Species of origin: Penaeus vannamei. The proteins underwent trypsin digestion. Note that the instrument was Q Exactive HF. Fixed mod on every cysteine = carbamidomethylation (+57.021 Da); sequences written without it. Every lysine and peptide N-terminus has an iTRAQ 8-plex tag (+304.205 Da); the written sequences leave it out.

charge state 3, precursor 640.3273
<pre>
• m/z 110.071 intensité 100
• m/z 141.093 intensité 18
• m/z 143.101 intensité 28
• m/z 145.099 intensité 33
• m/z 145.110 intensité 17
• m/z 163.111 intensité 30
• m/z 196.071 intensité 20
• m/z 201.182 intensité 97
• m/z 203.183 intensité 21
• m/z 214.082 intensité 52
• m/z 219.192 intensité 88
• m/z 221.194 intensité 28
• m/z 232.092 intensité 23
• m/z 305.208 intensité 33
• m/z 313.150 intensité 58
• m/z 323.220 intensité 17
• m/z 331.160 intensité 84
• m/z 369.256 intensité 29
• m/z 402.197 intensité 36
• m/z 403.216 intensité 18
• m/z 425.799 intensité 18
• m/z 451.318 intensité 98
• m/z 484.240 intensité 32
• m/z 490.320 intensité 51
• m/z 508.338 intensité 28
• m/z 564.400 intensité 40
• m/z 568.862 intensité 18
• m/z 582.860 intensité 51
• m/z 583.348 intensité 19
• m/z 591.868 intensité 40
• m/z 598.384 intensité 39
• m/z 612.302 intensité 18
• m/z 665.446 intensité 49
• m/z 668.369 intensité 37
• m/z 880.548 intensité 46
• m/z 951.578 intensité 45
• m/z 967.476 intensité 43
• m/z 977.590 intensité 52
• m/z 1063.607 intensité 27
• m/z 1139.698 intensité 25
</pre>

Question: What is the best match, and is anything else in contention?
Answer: REDFDFHCGK, probability 0.99

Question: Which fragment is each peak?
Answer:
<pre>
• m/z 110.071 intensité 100 H immonium
• m/z 141.093 intensité 18 ?
• m/z 143.101 intensité 28 ?
• m/z 145.099 intensité 33 ?
• m/z 145.110 intensité 17 ?
• m/z 163.111 intensité 30 ?
• m/z 196.071 intensité 20 ?
• m/z 201.182 intensité 97 ?
• m/z 203.183 intensité 21 ?
• m/z 214.082 intensité 52 ?
• m/z 219.192 intensité 88 ?
• m/z 221.194 intensité 28 ?
• m/z 232.092 intensité 23 ?
• m/z 305.208 intensité 33 ?
• m/z 313.150 intensité 58 ?
• m/z 323.220 intensité 17 ?
• m/z 331.160 intensité 84 ?
• m/z 369.256 intensité 29 ?
• m/z 402.197 intensité 36 ?
• m/z 403.216 intensité 18 y4++
• m/z 425.799 intensité 18 ?
• m/z 451.318 intensité 98 y1+
• m/z 484.240 intensité 32 b5++
• m/z 490.320 intensité 51 ?
• m/z 508.338 intensité 28 y2+
• m/z 564.400 intensité 40 ?
• m/z 568.862 intensité 18 ?
• m/z 582.860 intensité 51 ?
• m/z 583.348 intensité 19 ?
• m/z 591.868 intensité 40 ?
• m/z 598.384 intensité 39 ?
• m/z 612.302 intensité 18 ?
• m/z 665.446 intensité 49 ?
• m/z 668.369 intensité 37 y3+
• m/z 880.548 intensité 46 ?
• m/z 951.578 intensité 45 ?
• m/z 967.476 intensité 43 b5+
• m/z 977.590 intensité 52 ?
• m/z 1063.607 intensité 27 ?
• m/z 1139.698 intensité 25 ?
</pre>

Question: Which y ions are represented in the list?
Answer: y1, y2, y3 and y4.

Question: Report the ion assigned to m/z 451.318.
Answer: m/z 451.318 is identified as y1+, representing the last residue (K), charge 1+.